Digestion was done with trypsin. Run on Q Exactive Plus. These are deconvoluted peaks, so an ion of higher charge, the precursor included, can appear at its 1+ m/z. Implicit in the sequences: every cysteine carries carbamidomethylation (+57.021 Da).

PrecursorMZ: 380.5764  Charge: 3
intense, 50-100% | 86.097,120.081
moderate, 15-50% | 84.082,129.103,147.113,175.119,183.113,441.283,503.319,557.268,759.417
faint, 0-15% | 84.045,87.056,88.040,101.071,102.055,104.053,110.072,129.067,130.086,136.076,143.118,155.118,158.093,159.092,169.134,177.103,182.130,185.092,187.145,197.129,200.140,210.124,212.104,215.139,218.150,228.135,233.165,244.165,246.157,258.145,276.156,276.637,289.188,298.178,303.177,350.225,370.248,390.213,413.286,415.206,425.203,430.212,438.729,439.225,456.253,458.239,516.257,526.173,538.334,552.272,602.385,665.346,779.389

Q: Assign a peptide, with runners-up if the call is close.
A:
* KAGLAPVTLAAK: confident

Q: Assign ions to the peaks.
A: [(86.097, "imm(L/I)"), (441.283, "b5+"), (84.082, "imm(K-NH3)"), (503.319, "y5+"), (129.103, "y1-H2O+"), (183.113, "b2-NH3+"), (147.113, "y1+"), (130.086, "y1-NH3+"), (289.188, "y3+"), (350.225, "y7++"), (200.140, "b2+"), (218.150, "y2+"), (370.248, "b4+"), (413.286, "a5+"), (602.385, "y6+"), (298.178, "int PVT"), (182.130, "b2-H2O+"), (538.334, "b6+")]

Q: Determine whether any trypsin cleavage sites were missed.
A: 1, after K1.

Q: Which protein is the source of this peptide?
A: Histidine ammonia-lyase (hutH, A0A7H8UJL0), residues 178 to 189.

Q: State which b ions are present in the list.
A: b2, b4, b5 and b6.